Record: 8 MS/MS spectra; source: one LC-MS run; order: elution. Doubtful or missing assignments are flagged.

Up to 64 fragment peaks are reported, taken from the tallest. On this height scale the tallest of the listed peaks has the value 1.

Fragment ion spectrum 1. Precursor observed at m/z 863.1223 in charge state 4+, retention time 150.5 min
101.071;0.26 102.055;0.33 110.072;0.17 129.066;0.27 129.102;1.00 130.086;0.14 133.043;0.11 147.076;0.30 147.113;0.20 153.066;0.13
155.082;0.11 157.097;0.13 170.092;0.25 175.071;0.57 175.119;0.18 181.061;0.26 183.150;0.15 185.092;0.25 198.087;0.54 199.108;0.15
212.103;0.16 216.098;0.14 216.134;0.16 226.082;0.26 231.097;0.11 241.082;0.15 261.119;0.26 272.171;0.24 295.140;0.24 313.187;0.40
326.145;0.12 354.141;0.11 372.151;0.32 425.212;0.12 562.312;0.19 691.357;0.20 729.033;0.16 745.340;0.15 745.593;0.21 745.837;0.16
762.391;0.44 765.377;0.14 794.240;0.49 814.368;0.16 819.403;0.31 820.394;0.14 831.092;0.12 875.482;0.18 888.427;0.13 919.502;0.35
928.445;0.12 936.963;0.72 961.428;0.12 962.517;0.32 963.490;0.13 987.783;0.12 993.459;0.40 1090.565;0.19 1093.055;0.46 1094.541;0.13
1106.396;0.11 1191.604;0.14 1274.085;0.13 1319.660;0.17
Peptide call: SSS[Phospho]QPSSC[Carbamidomethyl]C[Carbamidomethyl]SDPSKPGGNVEGATQSLAEQMRK as its M+2 isotope
Confidence in the match: 35%
Other possibilities: SSSQPS[Phospho]SC[Carbamidomethyl]C[Carbamidomethyl]SDPSKPGGNVEGATQSLAEQMRK as its M+2 isotope - 20%; SSSQPSS[Phospho]C[Carbamidomethyl]C[Carbamidomethyl]SDPSKPGGNVEGATQSLAEQMRK as its M+2 isotope - 20%; SSSQPSSC[Carbamidomethyl]C[Carbamidomethyl]S[Phospho]DPSKPGGNVEGATQSLAEQMRK as its M+2 isotope - 10%
The doubt is over which residue is modified.
What each peak is for the leading candidate: 101.071 (imm Q), 102.055 (imm E), 129.102 (y1-18), 130.086 (y1-17), 133.043 (imm C(cam)), 147.076 (a2), 147.113 (y1), 175.071 (b2), 212.103 (internal PGG), 313.187 (internal PSK), 326.145 (internal PGGN), 372.151 (b4-98), 425.212 (internal PGGNV), 562.312 (y4), 691.357 (y5), 729.033 (y21^3), 762.391 (y6), 765.377 (y14-18^2), 875.482 (y7), 888.427 (y17^2), 928.445 (y18-17^2), 936.963 (y18^2), 962.517 (y8), 993.459 (y28^3), 1090.565 (y9), 1093.055 (y21^2), 1191.604 (y10), 1274.085 (y24^2), 1319.660 (y12)

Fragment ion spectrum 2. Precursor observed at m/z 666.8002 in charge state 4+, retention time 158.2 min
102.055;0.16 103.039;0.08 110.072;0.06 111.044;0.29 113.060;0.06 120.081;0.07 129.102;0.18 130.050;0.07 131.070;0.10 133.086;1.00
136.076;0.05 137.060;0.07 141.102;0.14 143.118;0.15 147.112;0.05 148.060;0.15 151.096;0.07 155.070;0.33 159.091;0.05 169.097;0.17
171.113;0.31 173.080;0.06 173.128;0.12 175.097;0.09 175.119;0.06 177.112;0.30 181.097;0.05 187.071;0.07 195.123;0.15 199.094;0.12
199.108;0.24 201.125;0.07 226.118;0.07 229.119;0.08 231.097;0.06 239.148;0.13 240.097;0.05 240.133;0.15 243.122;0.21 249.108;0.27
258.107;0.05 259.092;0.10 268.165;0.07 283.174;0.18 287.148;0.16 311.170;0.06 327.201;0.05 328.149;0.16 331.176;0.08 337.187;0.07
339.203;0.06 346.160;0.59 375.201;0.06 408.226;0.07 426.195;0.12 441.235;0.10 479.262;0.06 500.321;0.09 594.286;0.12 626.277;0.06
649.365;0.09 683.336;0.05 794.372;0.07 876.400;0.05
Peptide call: VAPAPAAADAEVEQTDAES[Phospho]KDAVPTE as its M+2 isotope
Confidence in the match: 60%
Other possibilities: VAPAPAAADAEVEQT[Phospho]DAESKDAVPTE as its M+2 isotope - 30%
The doubt is over which residue is modified.
From protein: A-kinase anchor protein 8 (AKAP8, O43823)
What each peak is for the leading candidate: 102.055 (imm E), 130.050 (y1-18), 143.118 (a2), 148.060 (y1), 171.113 (b2), 231.097 (y2-18), 240.133 (internal APA), 249.108 (y2), 258.107 (internal AAD), 268.165 (b3), 311.170 (internal APAA), 328.149 (y3-18), 337.187 (internal APAP), 339.203 (b4), 346.160 (y3), 408.226 (internal PAPAA), 426.195 (internal PAAAD), 479.262 (internal PAPAAA), 649.365 (b8)

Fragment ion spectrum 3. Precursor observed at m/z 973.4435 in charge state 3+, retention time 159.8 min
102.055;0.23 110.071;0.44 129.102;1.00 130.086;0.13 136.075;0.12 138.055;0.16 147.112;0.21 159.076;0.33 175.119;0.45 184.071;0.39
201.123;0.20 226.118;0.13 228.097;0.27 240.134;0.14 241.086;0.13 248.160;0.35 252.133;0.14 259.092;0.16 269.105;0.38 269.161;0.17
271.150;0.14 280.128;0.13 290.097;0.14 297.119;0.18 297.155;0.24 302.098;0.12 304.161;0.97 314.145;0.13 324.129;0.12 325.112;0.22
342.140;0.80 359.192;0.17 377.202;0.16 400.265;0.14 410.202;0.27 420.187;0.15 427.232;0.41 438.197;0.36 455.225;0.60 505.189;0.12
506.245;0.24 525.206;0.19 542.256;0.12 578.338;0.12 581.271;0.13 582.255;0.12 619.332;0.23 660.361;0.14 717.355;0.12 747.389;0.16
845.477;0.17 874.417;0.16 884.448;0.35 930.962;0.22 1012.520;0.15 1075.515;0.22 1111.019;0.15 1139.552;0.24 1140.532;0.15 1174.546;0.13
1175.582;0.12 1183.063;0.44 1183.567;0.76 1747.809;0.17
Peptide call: TGS[Phospho]NISGASSDISLDEQYKHQLEETK as its M+1 isotope
Confidence in the match: 95%
Explained intensity: 53% | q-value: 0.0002 | From protein: Oxysterol-binding protein 1 (OSBP, P22059)
What each peak is: 102.055 (imm E), 110.071 (imm H), 129.102 (y1-18), 130.086 (y1-17), 136.075 (imm Y), 147.112 (y1), 159.076 (b2), 228.097 (b3-98), 248.160 (y2), 290.097 (internal SSD), 342.140 (b4-98), 359.192 (y3-18), 377.202 (y3), 455.225 (b5-98), 506.245 (y4), 542.256 (b6-98), 619.332 (y5), 747.389 (y6), 874.417 (y14^2), 884.448 (y7), 930.962 (y15^2), 1075.515 (y18^2), 1111.019 (y19^2), 1139.552 (y20^2), 1174.546 (y21-17^2), 1175.582 (y9), 1183.063 (y21^2), 1183.567 (y21^2 13C)

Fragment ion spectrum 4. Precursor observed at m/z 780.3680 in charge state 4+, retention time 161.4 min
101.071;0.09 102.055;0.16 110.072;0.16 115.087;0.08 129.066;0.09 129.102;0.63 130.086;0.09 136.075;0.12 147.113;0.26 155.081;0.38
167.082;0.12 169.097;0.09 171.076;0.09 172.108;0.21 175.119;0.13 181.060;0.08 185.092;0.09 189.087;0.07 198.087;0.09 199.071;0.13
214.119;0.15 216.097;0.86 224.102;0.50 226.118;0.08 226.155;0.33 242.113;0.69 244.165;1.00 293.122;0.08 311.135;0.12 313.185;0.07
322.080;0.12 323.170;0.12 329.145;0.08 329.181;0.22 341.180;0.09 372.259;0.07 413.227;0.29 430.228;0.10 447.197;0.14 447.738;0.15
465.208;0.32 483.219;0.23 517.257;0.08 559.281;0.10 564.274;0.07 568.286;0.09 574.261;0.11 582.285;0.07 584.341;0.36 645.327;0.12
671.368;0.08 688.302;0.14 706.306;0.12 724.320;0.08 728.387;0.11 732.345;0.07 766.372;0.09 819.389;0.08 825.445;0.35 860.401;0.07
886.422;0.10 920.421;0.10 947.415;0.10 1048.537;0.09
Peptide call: TNLTSQSSTTNLPGSPGSPGSPGS[Phospho]PGSPGSVPK as its M+1 isotope
Confidence in the match: 70%
Other possibilities: TNLTSQSSTTNLPGSPGSPGS[Phospho]PGSPGSPGSVPK as its M+1 isotope - 10%; TNLTSQSSTTNLPGS[Phospho]PGSPGSPGSPGSPGSVPK as its M+1 isotope - 5%
The doubt is over which residue is modified.
From protein: Serine/threonine-protein phosphatase 4 regulatory subunit 3A (PPP4R3A, Q6IN85)
What each peak is for the leading candidate: 101.071 (imm Q), 129.102 (y1-18), 130.086 (y1-17), 147.113 (y1), 155.081 (internal PG), 167.082 (internal SP-18), 171.076 (internal TS-18), 185.092 (internal SP), 189.087 (internal TS), 198.087 (b2-18), 199.071 (b2-17), 216.097 (b2), 224.102 (internal PGS-18), 226.155 (y2-18), 242.113 (internal PGS), 244.165 (y2), 322.080 (internal PGS[Phospho]), 329.145 (internal SPGS), 329.181 (b3), 341.180 (internal PGSV), 413.227 (y9^2), 430.228 (b4), 447.738 (y10-98^2), 483.219 (internal PGSPGS), 517.257 (b5), 568.286 (y13-98^2), 584.341 (y6), 645.327 (b6), 671.368 (y7), 728.387 (y8), 732.345 (b7), 819.389 (b8), 825.445 (y9), 886.422 (y21-98^2), 920.421 (b9), 1048.537 (y12-98)

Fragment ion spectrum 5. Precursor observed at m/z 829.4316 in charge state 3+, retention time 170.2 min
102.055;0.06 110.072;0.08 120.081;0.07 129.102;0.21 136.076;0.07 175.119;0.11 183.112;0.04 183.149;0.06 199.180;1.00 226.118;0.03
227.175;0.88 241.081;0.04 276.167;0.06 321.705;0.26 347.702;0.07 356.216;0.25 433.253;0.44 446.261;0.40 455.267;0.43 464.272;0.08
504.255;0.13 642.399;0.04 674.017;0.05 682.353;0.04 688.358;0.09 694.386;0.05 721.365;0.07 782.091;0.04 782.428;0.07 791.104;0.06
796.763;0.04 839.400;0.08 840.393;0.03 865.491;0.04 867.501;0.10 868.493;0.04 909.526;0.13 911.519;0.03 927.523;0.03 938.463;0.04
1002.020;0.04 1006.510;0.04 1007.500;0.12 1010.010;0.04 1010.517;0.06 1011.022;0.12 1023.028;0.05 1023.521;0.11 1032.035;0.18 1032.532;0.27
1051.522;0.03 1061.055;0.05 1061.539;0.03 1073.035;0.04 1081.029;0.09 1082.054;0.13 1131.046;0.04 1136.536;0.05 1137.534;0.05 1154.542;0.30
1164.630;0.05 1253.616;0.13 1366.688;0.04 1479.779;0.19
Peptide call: IIVPLNN[Deamidated]RENISDPT[Phospho]SPLRTR
Confidence in the match: 45%
Other possibilities: IIVPLN[Deamidated]NRENISDPT[Phospho]SPLRTR - 15%; IIVPLNNREN[Deamidated]ISDPT[Phospho]SPLRTR - 15%
What each peak is for the leading candidate: 102.055 (imm E), 175.119 (y1), 199.180 (a2), 227.175 (b2), 276.167 (y2), 321.705 (y5^2), 356.216 (y6-18^2), 455.267 (y8-98^2), 504.255 (y8^2), 642.399 (y5), 796.763 (parent-98^3), 909.526 (y8-98), 1007.500 (y8), 1032.035 (y18-98^2), 1032.532 (y18-98^2 13C), 1081.029 (y18^2), 1164.630 (b10), 1479.779 (b13)

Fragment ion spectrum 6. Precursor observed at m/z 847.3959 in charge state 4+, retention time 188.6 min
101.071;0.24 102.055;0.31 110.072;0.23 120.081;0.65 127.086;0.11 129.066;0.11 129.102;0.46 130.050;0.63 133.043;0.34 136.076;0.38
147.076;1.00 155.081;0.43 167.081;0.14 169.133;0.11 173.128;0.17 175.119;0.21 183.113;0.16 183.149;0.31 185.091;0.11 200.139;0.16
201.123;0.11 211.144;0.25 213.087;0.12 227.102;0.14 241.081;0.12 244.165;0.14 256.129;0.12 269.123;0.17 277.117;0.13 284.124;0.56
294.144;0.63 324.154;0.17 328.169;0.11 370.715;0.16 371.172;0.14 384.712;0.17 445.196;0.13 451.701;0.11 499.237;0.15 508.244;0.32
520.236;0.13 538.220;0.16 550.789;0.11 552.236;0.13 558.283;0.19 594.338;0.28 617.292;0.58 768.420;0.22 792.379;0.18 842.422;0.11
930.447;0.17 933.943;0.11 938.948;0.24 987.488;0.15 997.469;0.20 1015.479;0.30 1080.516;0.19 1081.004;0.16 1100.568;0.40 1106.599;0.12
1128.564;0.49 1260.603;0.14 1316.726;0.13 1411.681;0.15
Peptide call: GAC[Carbamidomethyl]RLPLC[Carbamidomethyl]SLPGEPGNGPDQQLQRS[Phospho]PPEFQ as its M+1 isotope
Confidence in the match: 85%
Explained intensity: 72% | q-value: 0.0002 | From protein: Ataxin-7-like protein 3B (ATXN7L3B, Q96GX2)
What each peak is: 101.071 (a2), 102.055 (imm E), 120.081 (imm F), 127.086 (internal PG-28), 129.066 (b2), 130.050 (y1-17), 133.043 (imm C(cam)), 147.076 (y1), 155.081 (internal PG), 173.128 (internal SL-28), 183.113 (internal SL-18), 183.149 (internal LP-28), 185.091 (internal PD-28), 201.123 (internal SL), 211.144 (internal LP), 213.087 (internal PD), 227.102 (internal EP), 269.123 (internal PGN), 277.117 (y2-17), 284.124 (internal PGE), 294.144 (y2), 324.154 (internal PPE), 328.169 (b6^2), 371.172 (internal PLC[Carbamidomethyl]), 384.712 (b7^2), 445.196 (b4), 499.237 (b9-18^2), 508.244 (b9^2), 520.236 (y4), 558.283 (b5), 617.292 (y5), 768.420 (b7), 842.422 (y7-98), 938.948 (y17-98^2), 987.488 (a9), 997.469 (b9-18), 1015.479 (b9), 1100.568 (a10), 1128.564 (b10), 1411.681 (b13)

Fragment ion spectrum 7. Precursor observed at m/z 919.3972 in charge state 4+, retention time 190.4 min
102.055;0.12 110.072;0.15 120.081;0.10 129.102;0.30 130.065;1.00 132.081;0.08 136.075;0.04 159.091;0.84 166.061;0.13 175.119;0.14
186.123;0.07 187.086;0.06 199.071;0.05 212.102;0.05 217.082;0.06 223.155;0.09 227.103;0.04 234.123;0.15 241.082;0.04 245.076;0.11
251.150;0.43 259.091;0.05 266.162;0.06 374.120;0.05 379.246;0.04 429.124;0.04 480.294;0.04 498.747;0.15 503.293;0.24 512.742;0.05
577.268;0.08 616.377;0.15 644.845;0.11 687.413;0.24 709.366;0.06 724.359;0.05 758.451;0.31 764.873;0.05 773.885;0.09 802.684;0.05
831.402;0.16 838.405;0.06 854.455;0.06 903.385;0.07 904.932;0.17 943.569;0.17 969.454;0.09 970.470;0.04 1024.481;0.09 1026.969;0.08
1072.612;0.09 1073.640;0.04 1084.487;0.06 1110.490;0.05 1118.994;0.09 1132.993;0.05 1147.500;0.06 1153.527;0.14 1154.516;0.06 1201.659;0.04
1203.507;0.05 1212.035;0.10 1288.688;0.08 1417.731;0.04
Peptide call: LHKTEDGGWEWS[Phospho]DDEFDEESEEGKAAISQLR as its M+1 isotope
Confidence in the match: 99%
Explained intensity: 67% | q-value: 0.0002 | From protein: Serine/threonine-protein kinase OSR1 (OXSR1, O95747)
What each peak is: 102.055 (imm E), 110.072 (imm H), 120.081 (imm F), 159.091 (imm W), 175.119 (y1), 186.123 (internal GK), 199.071 (internal ES-18), 217.082 (internal ES), 223.155 (a2), 241.082 (internal EE-18), 245.076 (internal ED), 251.150 (b2), 259.091 (internal EE), 266.162 (internal HK), 374.120 (internal DEE), 379.246 (b3), 480.294 (b4), 503.293 (y4), 512.742 (b9^2), 577.268 (b10^2), 616.377 (y5), 644.845 (y12^2), 687.413 (y6), 709.366 (y13^2), 724.359 (b6), 758.451 (y7), 764.873 (y14-18^2), 773.885 (y14^2), 831.402 (y15^2), 838.405 (b8), 904.932 (y16^2), 943.569 (y9), 969.454 (y17^2), 1024.481 (b9), 1026.969 (y18^2), 1072.612 (y10), 1084.487 (y19^2), 1118.994 (y20-98^2), 1153.527 (b10), 1201.659 (y11), 1212.035 (y21-98^2), 1288.688 (y12), 1417.731 (y13)

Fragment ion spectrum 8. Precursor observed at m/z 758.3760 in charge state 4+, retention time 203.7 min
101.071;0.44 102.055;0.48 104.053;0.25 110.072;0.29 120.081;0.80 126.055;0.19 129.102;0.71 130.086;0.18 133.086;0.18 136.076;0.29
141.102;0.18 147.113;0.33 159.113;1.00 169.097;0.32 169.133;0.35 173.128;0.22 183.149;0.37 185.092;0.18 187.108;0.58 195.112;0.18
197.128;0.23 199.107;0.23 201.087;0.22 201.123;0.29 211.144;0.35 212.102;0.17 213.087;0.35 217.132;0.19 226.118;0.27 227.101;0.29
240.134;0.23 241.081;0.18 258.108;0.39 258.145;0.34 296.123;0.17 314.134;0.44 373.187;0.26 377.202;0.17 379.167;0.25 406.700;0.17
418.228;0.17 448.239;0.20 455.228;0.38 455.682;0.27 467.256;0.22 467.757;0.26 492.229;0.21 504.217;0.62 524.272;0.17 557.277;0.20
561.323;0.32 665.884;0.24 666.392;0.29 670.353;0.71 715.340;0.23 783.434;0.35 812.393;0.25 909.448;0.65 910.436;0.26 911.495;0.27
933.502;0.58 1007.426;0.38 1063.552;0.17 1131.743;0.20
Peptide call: REAEALLQSMGLTPESPIVPPPMS[Phospho]PSSK as its M+1 isotope
Confidence in the match: 90%
Explained intensity: 36% | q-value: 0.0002 | From protein: Isoform 2B of Cytoplasmic dynein 1 intermediate chain 2 (DYNC1I2, Q13409-2)
What each peak is: 101.071 (imm Q), 102.055 (imm E), 104.053 (imm M), 129.102 (y1-18), 130.086 (y1-17), 147.113 (y1), 296.123 (internal PES-18), 314.134 (internal PES), 406.700 (y8-98^2), 418.228 (y4), 455.228 (y9-98^2), 504.217 (y9^2), 524.272 (internal PESPI), 670.353 (b6), 715.340 (y7-98), 783.434 (b7), 812.393 (y8-98), 909.448 (y9-98), 911.495 (b8), 1007.426 (y9)

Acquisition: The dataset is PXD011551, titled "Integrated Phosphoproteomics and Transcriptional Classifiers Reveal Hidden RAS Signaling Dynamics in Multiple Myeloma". The specimen is from Homo sapiens. Phosphoproteomics of human multiple myeloma cell lines to study RAS-related signaling. Here two lines, MM.1S and AMO-1, are profiled in three biological replicates each, label-free. Experimental condition: health: multiple myeloma; strain: AMO-1; extract: phosphopeptide enrichment (Fe3+-IMAC). enzyme=trypsin. Which instrument and fragmentation? Q Exactive Plus and HCD.